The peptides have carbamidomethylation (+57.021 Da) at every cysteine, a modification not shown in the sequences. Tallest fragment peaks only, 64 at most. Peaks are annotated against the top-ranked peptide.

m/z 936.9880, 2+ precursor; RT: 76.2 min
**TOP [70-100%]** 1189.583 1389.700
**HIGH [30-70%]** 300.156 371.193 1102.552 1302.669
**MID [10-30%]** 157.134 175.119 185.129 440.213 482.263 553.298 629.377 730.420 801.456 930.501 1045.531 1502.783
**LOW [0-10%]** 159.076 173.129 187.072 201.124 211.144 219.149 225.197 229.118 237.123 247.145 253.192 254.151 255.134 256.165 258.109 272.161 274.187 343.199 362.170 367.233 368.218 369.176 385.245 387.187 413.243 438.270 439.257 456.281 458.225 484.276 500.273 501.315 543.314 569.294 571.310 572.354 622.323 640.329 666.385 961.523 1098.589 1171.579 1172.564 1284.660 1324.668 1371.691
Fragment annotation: 175.119 [y(1)], 274.187 [y(2)], 501.315 [y(4)], 572.354 [y(5)], 629.377 [y(6)], 730.420 [y(7)], 801.456 [y(8)], 930.501 [y(9)], 1045.531 [y(10)], 1102.552 [y(11)], 1189.583 [y(12)], 1302.669 [y(13)], 1389.700 [y(14)], 1502.783 [y(15)], 185.129 [b(2)], 300.156 [b(3)], 371.193 [b(4)], 484.276 [b(5)], 571.310 [b(6)], 1171.579 [y(12)-H2O], 1172.564 [y(12)-NH3], 1284.660 [y(13)-H2O], 1371.691 [y(14)-H2O], 553.298 [b(6)-H2O], 666.385 [b(7)-H2O], 157.134 [a(2)], 272.161 [a(3)], 343.199 [a(4)], 456.281 [a(5)], 543.314 [a(6)], 159.076 [internal TG], 173.129 [internal LS-CO], 187.072 [internal DA], 201.124 [internal LS], 229.118 [internal LD], 385.245 [internal ALSL], 387.187 [internal DALS], 413.243 [internal LDAL]
Peptide matches:
1. ALDALSLSGDEATGANIVR (99%)
PTMs: none
Monoisotopic mass: 1871.9589 Da
Precursor mass error: +1.4 ppm
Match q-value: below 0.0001
Neutral mass: 1871.961 Da

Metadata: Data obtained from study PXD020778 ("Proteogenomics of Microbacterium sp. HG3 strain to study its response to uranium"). Sample source (organism): Microbacterium sp. The study examines the proteome of Microbacterium sp. HG3 exposed to 10 µM uranyl nitrate compared with unexposed control cultures. Samples were taken 30 min, 4 h and 24 h after exposure, and spectra were searched against a protein database derived from the strain's complete genome. Experimental condition: strain: HG3. Protein digestion was performed with trypsin. The instrument was Q Exactive HF.